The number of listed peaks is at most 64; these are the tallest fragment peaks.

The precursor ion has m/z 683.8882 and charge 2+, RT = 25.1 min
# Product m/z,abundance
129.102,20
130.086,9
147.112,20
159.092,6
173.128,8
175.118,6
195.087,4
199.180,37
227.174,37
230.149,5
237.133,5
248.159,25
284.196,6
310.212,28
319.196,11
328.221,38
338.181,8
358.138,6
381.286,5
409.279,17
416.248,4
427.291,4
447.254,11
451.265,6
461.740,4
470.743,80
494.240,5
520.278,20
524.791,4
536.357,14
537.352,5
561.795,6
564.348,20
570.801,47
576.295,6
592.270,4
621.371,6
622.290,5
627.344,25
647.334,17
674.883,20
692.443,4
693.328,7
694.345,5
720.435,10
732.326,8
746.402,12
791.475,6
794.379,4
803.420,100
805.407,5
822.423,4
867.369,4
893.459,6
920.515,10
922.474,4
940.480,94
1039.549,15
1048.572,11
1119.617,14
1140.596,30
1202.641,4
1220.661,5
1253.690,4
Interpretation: ILTVHGVAEQATK (99%)
Modified residues: none | Chemical formula: C60H103N17O19 | Calculated monoisotopic mass: 1365.7616 Da | Precursor error: +0.2 ppm | Share of listed intensity explained: 90% | Protein match: K Homology domain-containing protein (imph-1, K8FE02) | Location: 363-375 | Organism: Caenorhabditis elegans | Observed mass: 1365.762 Da
Annotated peaks: [(803.420, "y8"), (940.480, "y9"), (470.743, "y9(2+)"), (570.801, "y11(2+)"), (328.221, "b3"), (227.174, "b2"), (199.180, "a2"), (1140.596, "y11"), (310.212, "b3-H2O"), (248.159, "y2"), (627.344, "y12(2+)"), (147.112, "y1"), (129.102, "y1-H2O"), (674.883, "p-H2O(2+)"), (520.278, "y10(2+)"), (564.348, "b5"), (647.334, "y6"), (409.279, "b4-H2O"), (1039.549, "y10"), (1119.617, "b11"), (536.357, "a5"), (746.402, "y7"), (1048.572, "b10"), (447.254, "y4"), (319.196, "y3"), (720.435, "b7"), (920.515, "b9"), (130.086, "y1-NH3"), (338.181, "int(TVH)"), (576.295, "y5"), (621.371, "b6"), (561.795, "y11-H2O(2+)"), (791.475, "b8"), (451.265, "int(LTVH)"), (1220.661, "b12"), (237.133, "int(VH)"), (230.149, "y2-H2O"), (524.791, "b10(2+)"), (195.087, "int(HG)"), (922.474, "y9-H2O"), (427.291, "b4"), (1202.641, "b12-H2O"), (692.443, "a7"), (461.740, "y9-H2O(2+)"), (1253.690, "y12")]

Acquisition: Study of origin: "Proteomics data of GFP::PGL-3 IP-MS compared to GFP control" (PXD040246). The specimen is from Caenorhabditis elegans. Conditions of this sample: material: embryos; treatment: heat stress (26 °C); extract: GFP-Trap immunoprecipitation. For digestion, trypsin was used. The instrument was Orbitrap Exploris 480, and the fragmentation method was HCD.